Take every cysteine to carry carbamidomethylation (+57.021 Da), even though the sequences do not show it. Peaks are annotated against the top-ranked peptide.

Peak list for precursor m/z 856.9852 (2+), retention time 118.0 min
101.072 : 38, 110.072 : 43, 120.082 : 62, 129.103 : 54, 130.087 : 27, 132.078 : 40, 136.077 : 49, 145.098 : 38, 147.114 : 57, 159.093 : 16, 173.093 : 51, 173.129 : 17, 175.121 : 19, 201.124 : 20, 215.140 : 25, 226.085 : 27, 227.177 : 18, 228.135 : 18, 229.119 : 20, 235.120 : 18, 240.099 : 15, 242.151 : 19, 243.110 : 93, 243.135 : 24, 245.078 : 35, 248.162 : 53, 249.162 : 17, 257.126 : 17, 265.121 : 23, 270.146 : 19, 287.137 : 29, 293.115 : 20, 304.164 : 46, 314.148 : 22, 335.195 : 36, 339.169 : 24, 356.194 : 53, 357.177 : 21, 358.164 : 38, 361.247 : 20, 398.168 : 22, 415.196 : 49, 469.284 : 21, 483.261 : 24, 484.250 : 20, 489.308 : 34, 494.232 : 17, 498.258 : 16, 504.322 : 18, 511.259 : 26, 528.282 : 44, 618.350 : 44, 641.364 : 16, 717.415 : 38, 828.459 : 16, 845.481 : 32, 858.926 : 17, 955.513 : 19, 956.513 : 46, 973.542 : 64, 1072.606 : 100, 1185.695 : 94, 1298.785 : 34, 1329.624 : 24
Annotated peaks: 101.072 imm Q, 129.103 y1-H2O, 130.087 y1-NH3, 145.098 a2, 147.114 y1, 173.093 b2, 201.124 internal VE-CO, 215.140 internal LT, 227.177 internal LL, 228.135 internal VQ, 229.119 internal VE, 242.151 internal QL, 243.110 internal NQ, 248.162 y2, 257.126 internal QQ, 287.137 b3, 314.148 internal ANQ, 339.169 internal QVE-H2O, 356.194 internal NQL, 357.177 internal QVE, 361.247 y3, 398.168 b4-NH3, 415.196 b4, 469.284 internal NQLL, 489.308 y4, 511.259 b5-NH3, 528.282 b5, 618.350 y5, 641.364 b6, 717.415 y6, 828.459 y7-NH3, 845.481 y7, 956.513 y8-NH3, 973.542 y8, 1072.606 y9, 1185.695 y10, 1298.785 y11
Assignment: TANQLLVQQVEQLTK, confident
PTMs: none; Theoretical neutral mass: 1711.9468 Da; Precursor mass error: +5.2 ppm; Backbone bonds with an ion: 13 of 14; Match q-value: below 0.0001; Taxon: Candida albicans; Precursor neutral mass: 1711.956 Da; Order not shown by the fragments: T1-A2

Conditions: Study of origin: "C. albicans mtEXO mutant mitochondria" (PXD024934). Sampled organism(s): Candida albicans. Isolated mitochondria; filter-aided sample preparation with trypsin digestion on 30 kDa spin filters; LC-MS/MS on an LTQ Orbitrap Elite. The proteins underwent trypsin digestion. How were the spectra acquired? On LTQ Orbitrap Elite, using HCD.